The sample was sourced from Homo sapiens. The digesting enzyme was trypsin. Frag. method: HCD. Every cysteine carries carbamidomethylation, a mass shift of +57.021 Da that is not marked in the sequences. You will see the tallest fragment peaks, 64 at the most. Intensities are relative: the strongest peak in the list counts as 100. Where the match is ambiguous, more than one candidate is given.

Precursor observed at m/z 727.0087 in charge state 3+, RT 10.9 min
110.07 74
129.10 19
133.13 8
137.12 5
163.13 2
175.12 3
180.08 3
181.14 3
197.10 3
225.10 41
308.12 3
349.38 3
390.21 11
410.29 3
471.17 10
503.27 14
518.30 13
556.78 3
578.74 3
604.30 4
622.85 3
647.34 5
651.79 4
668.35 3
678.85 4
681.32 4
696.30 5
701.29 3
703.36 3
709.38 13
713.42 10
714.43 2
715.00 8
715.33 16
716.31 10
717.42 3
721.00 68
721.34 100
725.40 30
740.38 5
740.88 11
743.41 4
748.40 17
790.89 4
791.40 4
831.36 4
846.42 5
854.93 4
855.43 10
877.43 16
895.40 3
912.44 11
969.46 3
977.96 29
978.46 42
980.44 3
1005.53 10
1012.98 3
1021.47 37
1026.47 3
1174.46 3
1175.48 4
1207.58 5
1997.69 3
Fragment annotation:
110.07 → imm. H
175.12 → y1
197.10 → a2
225.10 → b2
390.21 → y4
471.17 → b4
503.27 → y9(2+)
518.30 → y5
578.74 → b11-H2O(2+)
604.30 → y11(2+)
647.34 → y6
651.79 → b12(2+)
668.35 → y12(2+)
681.32 → y19(3+)
716.31 → b13(2+)
721.00 → prec-H2O(3+)
721.34 → prec-NH3(3+)
740.38 → y14(2+)
748.40 → y7
790.89 → y15(2+)
831.36 → b15(2+)
846.42 → y16-NH3(2+)
854.93 → y16(2+)
877.43 → y8
895.40 → b16(2+)
912.44 → y17(2+)
969.46 → y18-NH3(2+)
977.96 → y18(2+)
978.46 → y18(2+) 13C
1005.53 → y9
1012.98 → y19-NH3(2+)
1021.47 → y19(2+)
1207.58 → y11
Candidate peptides: {"HSMDQTGSKSDKETEKGASR": 0.99}
Modifications: none
Monoisotopic mass: 2177.9971 Da
Intensity explained: 74%
Bond coverage: 15 of 19
Protein: Cytoskeleton-associated protein 5 (CKAP5, Q14008)
Position in protein: 1800-1819
Organism: Homo sapiens